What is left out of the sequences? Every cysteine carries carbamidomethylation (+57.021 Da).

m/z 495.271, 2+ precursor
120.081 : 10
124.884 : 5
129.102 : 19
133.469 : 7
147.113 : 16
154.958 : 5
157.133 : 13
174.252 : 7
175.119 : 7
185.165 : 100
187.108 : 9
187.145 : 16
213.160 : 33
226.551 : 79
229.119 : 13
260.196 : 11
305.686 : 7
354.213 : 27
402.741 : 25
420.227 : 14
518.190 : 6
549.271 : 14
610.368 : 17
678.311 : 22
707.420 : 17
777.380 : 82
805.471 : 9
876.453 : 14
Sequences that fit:
1) LVVEECLK | 99%
PTMs: only the fixed ones; Formula: C43H76N10O14S; Explained intensity: 57%; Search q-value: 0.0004; Order taken from the database: none
Identified fragments: y1+ 147.113; y2+ 260.196; y3+ 420.227; y4+ 549.271; y5+ 678.311; y6+ 777.380; y7+ 876.453; b2+ 213.160; y1-H2O+ 129.102; a2+ 185.165; internal VE 229.119; internal VEEC 518.190

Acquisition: In terms of species, the sample is from Fomitopsis pinicola. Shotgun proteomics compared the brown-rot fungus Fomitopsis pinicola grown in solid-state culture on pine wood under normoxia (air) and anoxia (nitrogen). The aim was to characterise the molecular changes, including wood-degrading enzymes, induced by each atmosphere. Enzymatic digestion was performed using trypsin. The instrument was Orbitrap Exploris 480.